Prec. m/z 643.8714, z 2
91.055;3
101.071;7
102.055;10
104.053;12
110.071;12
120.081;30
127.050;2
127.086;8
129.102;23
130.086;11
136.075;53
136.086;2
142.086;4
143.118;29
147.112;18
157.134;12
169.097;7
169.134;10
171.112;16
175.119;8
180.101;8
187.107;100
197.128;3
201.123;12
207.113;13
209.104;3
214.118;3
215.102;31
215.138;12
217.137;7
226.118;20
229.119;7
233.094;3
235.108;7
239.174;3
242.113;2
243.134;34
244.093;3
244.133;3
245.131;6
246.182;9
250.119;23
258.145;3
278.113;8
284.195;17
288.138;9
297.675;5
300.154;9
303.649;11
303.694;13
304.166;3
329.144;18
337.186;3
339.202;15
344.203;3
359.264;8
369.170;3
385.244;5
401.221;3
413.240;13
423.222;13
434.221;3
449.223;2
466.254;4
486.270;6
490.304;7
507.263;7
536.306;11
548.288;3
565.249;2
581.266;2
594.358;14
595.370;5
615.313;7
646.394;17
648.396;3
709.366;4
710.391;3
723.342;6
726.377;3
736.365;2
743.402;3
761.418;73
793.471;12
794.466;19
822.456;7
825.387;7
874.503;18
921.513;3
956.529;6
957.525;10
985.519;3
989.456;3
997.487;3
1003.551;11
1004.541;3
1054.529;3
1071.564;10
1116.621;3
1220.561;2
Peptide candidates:
#1 GIIEIPQLFEK	very high, 99%
Molecular formula: C61H99N13O17 | Calculated monoisotopic mass: 1285.7282 Da | Error: +0.0 ppm | Matched intensity: 32% | Source protein: L-lactate dehydrogenase (ldh, P26283) | Protein positions: 36-46 | Measured neutral mass: 1285.728 Da | Peptide ends: one end was not made by the enzyme
Assignments:
| m/z | ion |
|---|---|
| 101.071 | Imm-Q |
| 102.055 | Imm-E |
| 120.081 | Imm-F |
| 129.102 | y1-H2O |
| 130.086 | y1-NH3 |
| 143.118 | a2 |
| 147.112 | y1 |
| 171.112 | b2 |
| 258.145 | y2-H2O |
| 284.195 | b3 |
| 339.202 | internal IPQ |
| 385.244 | a4 |
| 413.240 | b4 |
| 423.222 | y3 |
| 486.270 | internal PQLF |
| 536.306 | y4 |
| 615.313 | internal PQLFE |
| 743.402 | y6-H2O |
| 761.418 | y6 |
| 874.503 | y7 |
| 1003.551 | y8 |
| 1116.621 | y9 |

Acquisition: The sample was taken from Streptococcus mutans serotype C. The sample: material: cytoplasmic membrane; medium: Terleckyj defined medium; genotype: wild type. The peptides come from proteins digested with trypsin. Source instrument: Q Exactive HF.